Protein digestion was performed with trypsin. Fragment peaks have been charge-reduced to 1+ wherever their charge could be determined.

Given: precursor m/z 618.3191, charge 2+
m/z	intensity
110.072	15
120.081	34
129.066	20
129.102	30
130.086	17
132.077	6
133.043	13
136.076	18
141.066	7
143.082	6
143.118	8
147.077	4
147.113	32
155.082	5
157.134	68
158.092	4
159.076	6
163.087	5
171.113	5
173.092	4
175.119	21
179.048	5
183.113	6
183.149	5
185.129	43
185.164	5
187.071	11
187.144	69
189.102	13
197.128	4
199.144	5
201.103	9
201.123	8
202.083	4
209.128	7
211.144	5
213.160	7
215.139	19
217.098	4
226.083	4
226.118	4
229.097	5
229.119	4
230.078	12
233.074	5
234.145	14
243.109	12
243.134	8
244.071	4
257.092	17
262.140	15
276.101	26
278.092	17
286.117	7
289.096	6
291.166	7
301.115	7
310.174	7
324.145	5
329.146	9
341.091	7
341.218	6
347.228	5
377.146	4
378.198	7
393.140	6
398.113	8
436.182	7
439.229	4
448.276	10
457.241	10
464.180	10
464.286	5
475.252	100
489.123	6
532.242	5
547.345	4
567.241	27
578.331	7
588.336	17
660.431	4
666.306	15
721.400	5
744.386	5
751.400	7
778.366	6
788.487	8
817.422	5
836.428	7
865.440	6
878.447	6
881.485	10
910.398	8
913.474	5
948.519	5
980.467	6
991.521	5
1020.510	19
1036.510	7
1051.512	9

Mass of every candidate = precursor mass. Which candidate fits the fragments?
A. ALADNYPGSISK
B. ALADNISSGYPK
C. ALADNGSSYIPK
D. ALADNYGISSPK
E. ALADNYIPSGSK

Option E, ALADNYIPSGSK.

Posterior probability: 0.99
Peaks accounted for: y1-H2O at 129.102, y1-NH3 at 130.086, imm Y at 136.076, y1 at 147.113, a2 at 157.134, b2 at 185.129, y2 at 234.145, y3 at 291.166, ADN internal at 301.115, PSGS internal at 329.146, y4 at 378.198, DNY internal at 393.140, y5-H2O at 457.241, ADNY internal at 464.180, y5 at 475.252, y6 at 588.336, y7 at 751.400, y8 at 865.440, y9 at 980.467, y10 at 1051.512